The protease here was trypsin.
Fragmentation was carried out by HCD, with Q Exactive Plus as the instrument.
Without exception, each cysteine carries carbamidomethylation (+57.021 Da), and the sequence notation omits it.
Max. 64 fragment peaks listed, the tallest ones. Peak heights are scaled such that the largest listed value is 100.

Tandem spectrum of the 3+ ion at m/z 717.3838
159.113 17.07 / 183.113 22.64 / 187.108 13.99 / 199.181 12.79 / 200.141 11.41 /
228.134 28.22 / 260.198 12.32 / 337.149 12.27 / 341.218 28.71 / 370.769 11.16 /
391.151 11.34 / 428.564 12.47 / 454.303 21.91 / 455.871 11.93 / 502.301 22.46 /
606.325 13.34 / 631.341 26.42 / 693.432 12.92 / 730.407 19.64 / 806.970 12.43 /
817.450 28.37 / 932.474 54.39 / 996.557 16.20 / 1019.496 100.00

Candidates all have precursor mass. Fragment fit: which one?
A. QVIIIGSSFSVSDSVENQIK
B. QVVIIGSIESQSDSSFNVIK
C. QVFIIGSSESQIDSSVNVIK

QVIIIGSSFSVSDSVENQIK (A). b and y ions matched in the spectrum: 10 for A, 2 for B and 2 for C.

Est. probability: 0.99
Ion assignments:
internal-SV-28	159.113
internal-SV	187.108
a_2	200.141
b_2	228.134
y_2	260.198
b_3	341.218
b_4	454.303
y_4	502.301
y_5	631.341
b_7-18	693.432
y_6	730.407
y_7	817.450
y_8	932.474
y_9	1019.496